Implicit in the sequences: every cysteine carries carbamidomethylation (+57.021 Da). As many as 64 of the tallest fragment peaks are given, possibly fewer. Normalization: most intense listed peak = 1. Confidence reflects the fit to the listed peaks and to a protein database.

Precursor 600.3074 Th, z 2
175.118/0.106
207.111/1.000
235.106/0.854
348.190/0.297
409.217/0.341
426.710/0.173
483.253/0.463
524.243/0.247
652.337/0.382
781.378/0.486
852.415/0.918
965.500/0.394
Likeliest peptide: SFLAEKDFSR (confidence 99%)
Modifications: none; Molecular formula: C54H82N14O17; Theoretical neutral mass: 1198.5982 Da; Backbone bonds with an ion: 7 of 9; Observed mass: 1198.600 Da
Peaks accounted for: 175.118 is y1 | 207.111 is a2 | 235.106 is b2 | 348.190 is b3 | 409.217 is y3 | 426.710 is y7++ | 483.253 is y8++ | 524.243 is y4 | 652.337 is y5 | 781.378 is y6 | 852.415 is y7 | 965.500 is y8

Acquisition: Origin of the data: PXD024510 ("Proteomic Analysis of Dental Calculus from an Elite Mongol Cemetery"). Cleavage enzyme: trypsin. For these measurements the instrument was Q Exactive.